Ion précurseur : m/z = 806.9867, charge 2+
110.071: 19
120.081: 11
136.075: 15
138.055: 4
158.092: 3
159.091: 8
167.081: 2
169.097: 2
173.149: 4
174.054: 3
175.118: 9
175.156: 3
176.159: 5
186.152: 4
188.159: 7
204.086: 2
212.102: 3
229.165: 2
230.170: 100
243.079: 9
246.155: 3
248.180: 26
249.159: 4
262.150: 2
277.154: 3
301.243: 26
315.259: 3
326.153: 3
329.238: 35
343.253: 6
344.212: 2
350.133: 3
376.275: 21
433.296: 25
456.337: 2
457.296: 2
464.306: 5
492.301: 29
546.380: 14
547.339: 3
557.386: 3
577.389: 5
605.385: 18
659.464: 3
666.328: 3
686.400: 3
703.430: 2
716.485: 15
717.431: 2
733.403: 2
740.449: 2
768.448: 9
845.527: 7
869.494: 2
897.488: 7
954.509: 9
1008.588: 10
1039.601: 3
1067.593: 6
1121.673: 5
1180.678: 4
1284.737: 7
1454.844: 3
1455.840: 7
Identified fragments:
| m/z | ion |
|---|---|
| 376.28 | y1 +K[+229.1629] |
| 433.30 | y2 +G |
| 546.38 | y3 +L |
| 659.46 | y4 +L |
| 716.49 | y5 +G |
| 845.53 | y6 +E |
| 1008.59 | y7 +Y |
| 1121.67 | y8 +L |
| 1284.74 | y9 +Y |
| 329.24 | b1 +[+229.1629]-V |
| 492.30 | b2 +Y |
| 605.39 | b3 +L |
| 768.45 | b4 +Y |
| 897.49 | b5 +E |
| 954.51 | b6 +G |
| 1067.59 | b7 +L |
| 1180.68 | b8 +L |
| 301.24 | a1 |
| 464.31 | a2 |
| 577.39 | a3 |
| 740.45 | a4 |
| 869.49 | a5 |
| 1039.60 | a7 |
| 249.16 | YL-CO internal |
| 277.15 | YL internal |
| 350.13 | YEG internal |
| 136.08 | imm Y |
| 230.17 | whole tag |
Matches:
#1 [+229.1629]-VYLYEGLLGK[+229.1629] 99%
Modified residues: a TMT 6/10/11-plex tag on the N-terminus and a TMT 6/10/11-plex tag on K10; Formula: C72[13C]8H127N13[15N]2O19; Mass error: -3.3 ppm; Intensity explained: 69%; Neutral mass: 1611.959 Da; Order not fixed by the main ion series: none

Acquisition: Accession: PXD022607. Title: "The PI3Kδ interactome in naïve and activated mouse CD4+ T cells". Sample from Mus musculus. Recorded for this sample: material: CD4+ T cell blasts; extract: streptavidin affinity purification; mixed: p110δ-AviTag vs control pull-down, unstimulated vs TCR-stimulated. The protein sample was treated with trypsin for digestion. The spectra come from Q Exactive Plus, and fragmentation was by HCD.